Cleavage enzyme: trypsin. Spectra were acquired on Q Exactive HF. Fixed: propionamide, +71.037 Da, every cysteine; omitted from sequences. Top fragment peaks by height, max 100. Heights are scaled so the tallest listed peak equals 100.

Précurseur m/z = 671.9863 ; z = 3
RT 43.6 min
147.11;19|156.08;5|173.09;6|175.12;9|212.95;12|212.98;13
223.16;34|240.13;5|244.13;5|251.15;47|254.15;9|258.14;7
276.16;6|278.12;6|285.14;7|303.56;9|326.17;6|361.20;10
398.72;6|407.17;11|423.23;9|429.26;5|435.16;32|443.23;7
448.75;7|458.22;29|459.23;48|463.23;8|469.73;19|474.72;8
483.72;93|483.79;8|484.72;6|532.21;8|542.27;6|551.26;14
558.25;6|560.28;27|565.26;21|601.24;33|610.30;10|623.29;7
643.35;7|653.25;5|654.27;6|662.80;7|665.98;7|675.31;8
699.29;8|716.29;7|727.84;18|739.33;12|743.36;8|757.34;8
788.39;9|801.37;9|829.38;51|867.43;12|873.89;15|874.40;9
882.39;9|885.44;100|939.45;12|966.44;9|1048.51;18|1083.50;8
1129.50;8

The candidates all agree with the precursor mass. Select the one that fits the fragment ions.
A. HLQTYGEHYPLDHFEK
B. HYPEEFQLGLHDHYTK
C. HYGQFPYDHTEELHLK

Pick A, HLQTYGEHYPLDHFEK.

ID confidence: 99%
Peak assignments:
147.11  y1
223.16  a2
251.15  b2
258.14  y2-H2O
276.16  y2
285.14  int(HF)
326.17  int(PLD)
361.20  b3-H2O
423.23  y3
443.23  y7++
463.23  b4-NH3
474.72  b8-H2O++
483.72  b8++
542.27  y4-H2O
560.28  y4
565.26  b9++
610.30  int(PLDHF)
665.98  precursor-H2O+++
675.31  y5
727.84  b12++
788.39  y6
829.38  b7
867.43  y7-H2O
873.89  y14-NH3++
882.39  y14++
885.44  y7
966.44  b8
1048.51  y8
1129.50  b9